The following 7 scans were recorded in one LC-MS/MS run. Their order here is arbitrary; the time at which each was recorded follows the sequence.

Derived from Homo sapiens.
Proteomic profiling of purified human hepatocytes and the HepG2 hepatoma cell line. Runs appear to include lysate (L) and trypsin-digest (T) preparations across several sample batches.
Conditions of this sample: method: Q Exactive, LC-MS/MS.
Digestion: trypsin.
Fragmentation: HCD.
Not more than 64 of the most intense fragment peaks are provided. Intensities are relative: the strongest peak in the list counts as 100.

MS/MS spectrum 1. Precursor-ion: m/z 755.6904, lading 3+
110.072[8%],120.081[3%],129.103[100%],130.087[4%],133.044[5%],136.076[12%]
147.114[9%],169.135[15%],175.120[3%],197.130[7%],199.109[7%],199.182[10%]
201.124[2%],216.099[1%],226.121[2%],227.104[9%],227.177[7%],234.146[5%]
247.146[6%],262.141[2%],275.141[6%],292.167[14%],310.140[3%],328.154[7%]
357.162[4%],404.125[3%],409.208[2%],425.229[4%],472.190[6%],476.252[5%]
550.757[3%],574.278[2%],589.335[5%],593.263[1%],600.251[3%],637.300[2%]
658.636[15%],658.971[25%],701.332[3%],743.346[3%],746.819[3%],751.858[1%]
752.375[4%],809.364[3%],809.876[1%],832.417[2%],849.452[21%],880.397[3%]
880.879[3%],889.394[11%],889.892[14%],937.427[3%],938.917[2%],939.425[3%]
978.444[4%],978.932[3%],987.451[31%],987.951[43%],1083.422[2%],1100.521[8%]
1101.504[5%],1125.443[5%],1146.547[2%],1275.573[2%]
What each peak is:
| m/z | ion |
|---|---|
| 147.11 | y1 |
| 234.15 | y2 |
| 476.25 | y4 |
| 589.34 | y5 |
| 849.45 | y7 |
| 425.23 | y7^2 |
| 1146.55 | y9 |
| 1275.57 | y10 |
| 751.86 | y12^2 |
| 809.36 | y13^2 |
| 889.39 | y14^2 |
| 938.92 | y15^2 |
| 987.45 | y16^2 |
| 658.64 | y16^3 |
| 701.33 | y17^3 |
| 292.17 | b2 |
| 129.10 | y1-H2O |
| 130.09 | y1-NH3 |
| 832.42 | y7-NH3 |
| 743.35 | y12-NH3^2 |
| 880.40 | y14-H2O^2 |
| 880.88 | y14-NH3^2 |
| 978.44 | y16-H2O^2 |
| 978.93 | y16-NH3^2 |
| 275.14 | b2-NH3 |
| 1101.50 | b9-H2O |
| 357.16 | internal PVC[+57.0215] |
| 404.13 | internal C[+57.0215]N[+0.9840]Q |
| 472.19 | internal PVC[+57.0215]N[+0.9840] |
| 600.25 | internal PVC[+57.0215]N[+0.9840]Q |
| 110.07 | Imm-H |
| 133.04 | Imm-C(cam) |
| 136.08 | Imm-Y |
| 658.97 | y16^3 M+1 |
| 889.89 | y14^2 M+1 |
| 939.43 | y15^2 M+1 |
| 987.95 | y16^2 M+1 |
Shortlist: {"YKPVC[+57.0215]N[+0.9840]QVEC[+57.0215]HPYLNQSK": "85%", "YKPVC[+57.0215]NQ[+0.9840]VEC[+57.0215]HPYLNQSK": "10%"}
The doubt is over which residue is modified.
RT (min): 60.9

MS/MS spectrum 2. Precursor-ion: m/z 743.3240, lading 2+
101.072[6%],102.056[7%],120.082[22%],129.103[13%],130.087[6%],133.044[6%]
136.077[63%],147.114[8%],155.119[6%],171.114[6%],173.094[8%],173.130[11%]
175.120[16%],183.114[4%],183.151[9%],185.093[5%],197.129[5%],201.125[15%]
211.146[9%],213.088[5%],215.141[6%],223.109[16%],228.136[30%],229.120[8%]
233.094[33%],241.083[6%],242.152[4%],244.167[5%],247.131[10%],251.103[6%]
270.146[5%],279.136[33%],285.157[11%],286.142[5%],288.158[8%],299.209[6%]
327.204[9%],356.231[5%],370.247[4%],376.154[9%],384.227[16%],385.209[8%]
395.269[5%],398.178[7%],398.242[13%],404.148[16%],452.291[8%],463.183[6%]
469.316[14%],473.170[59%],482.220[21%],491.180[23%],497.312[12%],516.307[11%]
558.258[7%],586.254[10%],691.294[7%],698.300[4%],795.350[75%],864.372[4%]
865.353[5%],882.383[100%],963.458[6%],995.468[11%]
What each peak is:
| m/z | ion |
|---|---|
| 175.12 | y1 |
| 482.22 | y3 |
| 698.30 | y5 |
| 795.35 | y6 |
| 398.18 | y6^2 |
| 882.38 | y7 |
| 995.47 | y8 |
| 241.08 | b2 |
| 404.15 | b3 |
| 491.18 | b4 |
| 691.29 | b6 |
| 864.37 | y7-H2O |
| 865.35 | y7-NH3 |
| 473.17 | b4-H2O |
| 586.25 | b5-H2O |
| 213.09 | a2 |
| 376.15 | a3 |
| 463.18 | a4 |
| 173.13 | internal SI-CO |
| 183.11 | internal SI-H2O |
| 185.09 | internal SP |
| 201.13 | internal SI |
| 223.11 | internal YS-CO |
| 233.09 | internal YS-H2O |
| 251.10 | internal YS |
| 270.15 | internal SIS-H2O |
| 286.14 | internal SPT |
| 288.16 | internal SIS |
| 385.21 | internal SISP |
| 101.07 | Imm-Q |
| 102.06 | Imm-E |
| 120.08 | Imm-F |
| 133.04 | Imm-C(cam) |
| 136.08 | Imm-Y |
Shortlist: {"[-17.0265]-QEYSISPTDFC[+57.0215]R": "99%"}
RT (min): 135.9

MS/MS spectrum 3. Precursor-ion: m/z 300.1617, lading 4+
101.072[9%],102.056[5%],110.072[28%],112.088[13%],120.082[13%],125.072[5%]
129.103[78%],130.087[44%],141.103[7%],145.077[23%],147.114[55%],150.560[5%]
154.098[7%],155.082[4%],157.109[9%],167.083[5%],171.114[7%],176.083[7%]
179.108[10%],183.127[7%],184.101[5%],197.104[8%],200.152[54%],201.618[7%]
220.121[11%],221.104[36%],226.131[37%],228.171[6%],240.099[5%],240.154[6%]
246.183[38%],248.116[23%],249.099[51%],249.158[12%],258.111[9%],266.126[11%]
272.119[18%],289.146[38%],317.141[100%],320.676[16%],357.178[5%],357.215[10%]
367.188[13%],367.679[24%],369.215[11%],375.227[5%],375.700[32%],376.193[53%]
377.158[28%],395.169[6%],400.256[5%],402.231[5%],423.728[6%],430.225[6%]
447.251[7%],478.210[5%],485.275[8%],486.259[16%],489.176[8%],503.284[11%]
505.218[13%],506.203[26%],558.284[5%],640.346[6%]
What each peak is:
| m/z | ion |
|---|---|
| 147.11 | y1 |
| 246.18 | y2 |
| 375.23 | y3 |
| 503.28 | y4 |
| 640.35 | y5 |
| 320.68 | y5^2 |
| 317.14 | b2 |
| 430.23 | b3 |
| 558.28 | b4 |
| 129.10 | y1-H2O |
| 130.09 | y1-NH3 |
| 228.17 | y2-H2O |
| 357.22 | y3-H2O |
| 485.28 | y4-H2O |
| 486.26 | y4-NH3 |
| 375.70 | y6-H2O^2 |
| 376.19 | y6-NH3^2 |
| 150.56 | b2-NH3^2 |
| 289.15 | a2 |
| 402.23 | a3 |
| 240.10 | internal QE-H2O |
| 258.11 | internal QE |
| 266.13 | internal QH |
| 357.18 | internal QEV |
| 377.16 | internal HQE-H2O |
| 395.17 | internal HQE |
| 101.07 | Imm-Q |
| 102.06 | Imm-E |
| 110.07 | Imm-H |
| 112.09 | Imm-R-NH3 |
Shortlist: {"RC[+57.0215]LQHQEVK": "99%"}
RT (min): 8.2

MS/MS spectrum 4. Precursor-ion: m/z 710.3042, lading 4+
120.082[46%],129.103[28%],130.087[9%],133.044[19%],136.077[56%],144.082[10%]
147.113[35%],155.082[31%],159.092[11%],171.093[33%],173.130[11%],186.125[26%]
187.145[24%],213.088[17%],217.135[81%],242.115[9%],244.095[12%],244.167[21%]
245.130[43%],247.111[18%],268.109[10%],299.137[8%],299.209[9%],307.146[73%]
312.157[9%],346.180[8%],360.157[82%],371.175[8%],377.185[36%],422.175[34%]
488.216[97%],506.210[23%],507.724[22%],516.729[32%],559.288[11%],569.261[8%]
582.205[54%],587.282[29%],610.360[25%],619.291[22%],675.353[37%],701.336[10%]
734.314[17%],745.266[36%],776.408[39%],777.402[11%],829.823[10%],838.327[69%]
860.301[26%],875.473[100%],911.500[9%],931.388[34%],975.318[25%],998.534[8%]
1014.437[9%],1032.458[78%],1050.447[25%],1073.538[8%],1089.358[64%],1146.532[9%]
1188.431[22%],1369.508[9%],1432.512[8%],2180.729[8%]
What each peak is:
| m/z | ion |
|---|---|
| 147.11 | y1 |
| 307.15 | y2 |
| 422.18 | y3 |
| 582.21 | y4 |
| 745.27 | y5 |
| 860.30 | y6 |
| 975.32 | y7 |
| 1089.36 | y8 |
| 1188.43 | y9 |
| 838.33 | y13^2 |
| 245.13 | b2 |
| 346.18 | b3 |
| 506.21 | b4 |
| 619.29 | b5 |
| 734.31 | b6 |
| 1050.45 | b10 |
| 129.10 | y1-H2O |
| 130.09 | y1-NH3 |
| 829.82 | y13-NH3^2 |
| 931.39 | b9-H2O |
| 1032.46 | b10-H2O |
| 217.14 | a2 |
| 244.10 | internal DQ |
| 360.16 | internal PFD |
| 488.22 | internal PFDQ |
| 587.28 | internal PFDQV |
| 120.08 | Imm-F |
| 133.04 | Imm-C(cam) |
| 136.08 | Imm-Y |
Shortlist: {"PFTC[+57.0215]LDGSATIPFDQVNDDYC[+57.0215]DC[+57.0215]K": "99%"}
RT (min): 168.3

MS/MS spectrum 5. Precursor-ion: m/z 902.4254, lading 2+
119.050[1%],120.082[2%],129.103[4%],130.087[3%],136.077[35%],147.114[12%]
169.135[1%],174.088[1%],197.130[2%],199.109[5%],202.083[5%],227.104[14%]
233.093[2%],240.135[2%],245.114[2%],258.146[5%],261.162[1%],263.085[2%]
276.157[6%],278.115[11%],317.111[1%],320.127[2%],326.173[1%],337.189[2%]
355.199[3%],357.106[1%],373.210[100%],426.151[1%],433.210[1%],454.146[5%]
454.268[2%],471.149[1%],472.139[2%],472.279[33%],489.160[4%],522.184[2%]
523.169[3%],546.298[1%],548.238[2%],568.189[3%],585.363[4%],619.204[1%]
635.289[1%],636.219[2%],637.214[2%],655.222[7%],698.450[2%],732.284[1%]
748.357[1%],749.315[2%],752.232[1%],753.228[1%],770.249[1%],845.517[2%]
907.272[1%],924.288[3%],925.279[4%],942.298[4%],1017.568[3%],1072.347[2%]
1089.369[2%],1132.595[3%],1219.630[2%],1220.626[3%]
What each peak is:
| m/z | ion |
|---|---|
| 147.11 | y1 |
| 276.16 | y2 |
| 373.21 | y3 |
| 472.28 | y4 |
| 585.36 | y5 |
| 698.45 | y6 |
| 845.52 | y7 |
| 1017.57 | y9 |
| 1132.60 | y10 |
| 1219.63 | y11 |
| 129.10 | y1-H2O |
| 130.09 | y1-NH3 |
| 258.15 | y2-H2O |
| 355.20 | y3-H2O |
| 454.27 | y4-H2O |
| 568.19 | b4-NH3 |
| 655.22 | b5-NH3 |
| 770.25 | b6-NH3 |
| 942.30 | b8-NH3 |
| 1089.37 | b9-NH3 |
| 169.14 | internal VP-CO |
| 174.09 | internal NS-CO |
| 197.13 | internal VP |
| 199.11 | internal PQ[+0.9840]-CO |
| 202.08 | internal NS |
| 227.10 | internal PQ[+0.9840] |
| 261.16 | internal FL |
| 278.12 | internal YN |
| 317.11 | internal NSD |
| 320.13 | internal GDF |
| 326.17 | internal VPQ[+0.9840] |
| 433.21 | internal GDFL |
| 120.08 | Imm-F |
| 136.08 | Imm-Y |
| 1220.63 | y11 M+1 |
Shortlist: {"C[+57.0215]FYNSDGDFLIVPQ[+0.9840]K": "99%"}
RT (min): 208.2

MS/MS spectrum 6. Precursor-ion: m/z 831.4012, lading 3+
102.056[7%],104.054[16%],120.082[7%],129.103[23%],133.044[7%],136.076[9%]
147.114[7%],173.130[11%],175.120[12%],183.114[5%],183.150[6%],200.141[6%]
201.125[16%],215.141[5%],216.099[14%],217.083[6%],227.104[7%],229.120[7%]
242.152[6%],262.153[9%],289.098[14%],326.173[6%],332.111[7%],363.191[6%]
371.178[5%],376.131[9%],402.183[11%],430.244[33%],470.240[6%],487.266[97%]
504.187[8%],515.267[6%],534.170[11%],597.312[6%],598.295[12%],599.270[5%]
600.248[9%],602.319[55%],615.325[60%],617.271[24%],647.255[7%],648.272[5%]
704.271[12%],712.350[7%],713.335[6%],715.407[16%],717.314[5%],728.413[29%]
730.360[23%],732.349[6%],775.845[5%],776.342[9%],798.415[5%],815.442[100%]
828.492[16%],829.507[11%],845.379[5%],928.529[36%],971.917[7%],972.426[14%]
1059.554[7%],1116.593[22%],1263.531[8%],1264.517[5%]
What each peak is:
| m/z | ion |
|---|---|
| 175.12 | y1 |
| 262.15 | y2 |
| 430.24 | y4 |
| 487.27 | y5 |
| 615.33 | y6 |
| 728.41 | y7 |
| 815.44 | y8 |
| 928.53 | y9 |
| 1116.59 | y11 |
| 216.10 | b2 |
| 376.13 | b3 |
| 504.19 | b4 |
| 617.27 | b5 |
| 730.36 | b6 |
| 845.38 | b7 |
| 1263.53 | b11 |
| 470.24 | y5-NH3 |
| 597.31 | y6-H2O |
| 598.30 | y6-NH3 |
| 798.42 | y8-NH3 |
| 599.27 | b5-H2O |
| 600.25 | b5-NH3 |
| 712.35 | b6-H2O |
| 713.34 | b6-NH3 |
| 173.13 | internal IS-CO |
| 183.11 | internal IS-H2O |
| 201.13 | internal IS |
| 217.08 | internal SE |
| 229.12 | internal ID |
| 242.15 | internal QL |
| 289.10 | internal QC[+57.0215] |
| 332.11 | internal SED |
| 402.18 | internal C[+57.0215]QL |
| 515.27 | internal C[+57.0215]QLI |
| 102.06 | Imm-E |
| 104.05 | Imm-M |
| 133.04 | Imm-C(cam) |
Shortlist: {"SQC[+57.0215]QLIDSSEDLGMISIQGPASR": "99%"}
RT (min): 168.7

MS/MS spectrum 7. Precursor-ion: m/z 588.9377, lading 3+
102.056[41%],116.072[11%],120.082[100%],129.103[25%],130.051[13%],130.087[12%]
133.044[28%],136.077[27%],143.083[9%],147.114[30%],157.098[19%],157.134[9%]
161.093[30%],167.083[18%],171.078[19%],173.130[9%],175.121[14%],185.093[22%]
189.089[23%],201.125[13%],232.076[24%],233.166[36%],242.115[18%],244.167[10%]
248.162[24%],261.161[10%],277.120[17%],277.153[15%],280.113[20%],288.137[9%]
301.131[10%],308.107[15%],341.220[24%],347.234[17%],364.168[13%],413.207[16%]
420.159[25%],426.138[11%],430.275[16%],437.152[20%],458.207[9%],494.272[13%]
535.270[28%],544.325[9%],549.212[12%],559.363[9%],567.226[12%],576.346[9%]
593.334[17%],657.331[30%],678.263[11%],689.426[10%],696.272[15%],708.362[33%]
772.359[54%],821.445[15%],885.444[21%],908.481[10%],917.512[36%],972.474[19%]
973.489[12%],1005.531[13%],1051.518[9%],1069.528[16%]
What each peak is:
| m/z | ion |
|---|---|
| 147.11 | y1 |
| 248.16 | y2 |
| 347.23 | y3 |
| 494.27 | y4 |
| 657.33 | y5 |
| 772.36 | y6 |
| 885.44 | y7 |
| 972.47 | y8 |
| 1069.53 | y9 |
| 535.27 | y9^2 |
| 189.09 | b2 |
| 420.16 | b4 |
| 567.23 | b5 |
| 696.27 | b6 |
| 129.10 | y1-H2O |
| 130.09 | y1-NH3 |
| 116.07 | y2-NH3^2 |
| 593.33 | y5-CH4SO |
| 708.36 | y6-CH4SO |
| 821.45 | y7-CH4SO |
| 908.48 | y8-CH4SO |
| 1005.53 | y9-CH4SO |
| 1051.52 | y9-H2O |
| 171.08 | b2-H2O |
| 242.12 | b3-H2O |
| 549.21 | b5-H2O |
| 678.26 | b6-H2O |
| 161.09 | a2 |
| 157.10 | internal PS-CO |
| 167.08 | internal PS-H2O |
| 173.13 | internal SL-CO |
| 185.09 | internal PS |
| 201.13 | internal SL |
| 232.08 | internal AC[+57.0215] |
| 277.12 | internal FE |
| 280.11 | internal C[+57.0215]F-CO |
| 308.11 | internal C[+57.0215]F |
| 413.21 | internal PSLD |
| 426.14 | internal DYM[+15.9949] |
| 437.15 | internal C[+57.0215]FE |
| 102.06 | Imm-E |
| 120.08 | Imm-F |
| 133.04 | Imm-C(cam) |
| 136.08 | Imm-Y |
Shortlist: {"TSAC[+57.0215]FEPSLDYM[+15.9949]VTK": "99%"}
RT (min): 112.3